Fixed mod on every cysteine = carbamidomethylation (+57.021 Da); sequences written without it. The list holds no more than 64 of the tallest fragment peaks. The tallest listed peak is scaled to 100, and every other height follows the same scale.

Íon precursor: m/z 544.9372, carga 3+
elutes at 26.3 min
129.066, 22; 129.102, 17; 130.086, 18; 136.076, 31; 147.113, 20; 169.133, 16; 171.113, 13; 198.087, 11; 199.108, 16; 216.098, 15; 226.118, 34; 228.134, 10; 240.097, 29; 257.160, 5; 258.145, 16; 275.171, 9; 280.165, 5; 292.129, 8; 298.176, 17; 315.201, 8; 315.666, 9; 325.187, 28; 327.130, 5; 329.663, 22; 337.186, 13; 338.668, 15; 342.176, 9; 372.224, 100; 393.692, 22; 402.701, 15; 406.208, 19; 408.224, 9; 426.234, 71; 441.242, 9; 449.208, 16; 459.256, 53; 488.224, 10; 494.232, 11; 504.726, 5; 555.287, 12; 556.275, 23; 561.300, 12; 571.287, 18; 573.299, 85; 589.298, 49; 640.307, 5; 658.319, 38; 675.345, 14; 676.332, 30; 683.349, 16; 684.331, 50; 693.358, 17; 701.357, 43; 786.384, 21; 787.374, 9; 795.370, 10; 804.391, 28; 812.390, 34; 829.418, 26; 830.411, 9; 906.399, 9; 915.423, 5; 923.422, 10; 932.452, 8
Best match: TPVQYSQQQNSPQK
Reliability: strong, 85%
Runners-up: PTVQYSQQQNSPQK (very weak, 15%)
These differ by one swap of neighbours.
Mods: none
Chemical formula: C69H109N21O25
Monoisotopic mass: 1631.7903 Da
Matched intensity: 78%
From protein: Proliferation marker protein Ki-67 (MKI67, P46013)
Observed mass: 1631.790 Da
Assignments, taking the likeliest candidate:
  129.102 y1-H2O
  130.086 y1-NH3
  136.076 imm(Y)
  147.113 y1
  171.113 a2
  198.087 SQ-H2O internal
  199.108 b2
  216.098 SQ internal
  226.118 PQ internal
  228.134 VQ internal
  257.160 y2-H2O
  258.145 y2-NH3
  275.171 y2
  280.165 b3-H2O
  292.129 QY internal
  298.176 b3
  325.187 PVQ internal
  342.176 y6-H2O++
  372.224 y3
  406.208 y7-H2O++
  408.224 b4-H2O
  426.234 b4
  441.242 y4-H2O
  459.256 y4
  555.287 y5-H2O
  556.275 y5-NH3
  561.300 a5
  571.287 b5-H2O
  573.299 y5
  589.298 b5
  658.319 b6-H2O
  676.332 b6
  683.349 y6-H2O
  684.331 y6-NH3
  701.357 y6
  786.384 b7-H2O
  804.391 b7
  812.390 y7-NH3
  829.418 y7
  915.423 b8-NH3
  932.452 b8

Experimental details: The sample analysed here came from Homo sapiens. Proteins were cut into peptides with trypsin. Fragmented using HCD.